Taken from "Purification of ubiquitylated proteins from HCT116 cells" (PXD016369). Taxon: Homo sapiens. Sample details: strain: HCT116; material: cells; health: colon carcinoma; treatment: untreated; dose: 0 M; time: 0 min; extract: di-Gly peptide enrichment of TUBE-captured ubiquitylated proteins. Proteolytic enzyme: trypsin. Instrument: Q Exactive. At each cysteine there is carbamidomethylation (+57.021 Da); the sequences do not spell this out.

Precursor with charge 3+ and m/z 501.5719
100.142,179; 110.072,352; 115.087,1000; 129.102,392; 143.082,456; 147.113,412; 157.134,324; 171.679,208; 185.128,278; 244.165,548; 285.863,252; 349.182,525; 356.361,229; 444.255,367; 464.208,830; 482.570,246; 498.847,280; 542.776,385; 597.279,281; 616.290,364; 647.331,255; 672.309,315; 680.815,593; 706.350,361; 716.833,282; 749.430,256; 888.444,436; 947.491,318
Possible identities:
- AAEM[Oxidation]HQLK[GG]DSSR, secure, 99%
Monoisotopic mass: 1501.6943 Da
Explained intensity: 51%
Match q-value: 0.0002
Protein: Solute carrier organic anion transporter family member 4A1 (SLCO4A1, Q96BD0)
Protein positions: 346-357
Organism: Homo sapiens
Residues the ladder does not order: Q6-L7, S10-R12
Peak identities:
349.18	y3
464.21	y4
706.35	y5
947.49	y7
542.78	y8^2
616.29	y9^2
680.82	y10^2
143.08	b2
672.31	y10-NH3^2
115.09	a2
110.07	imm. H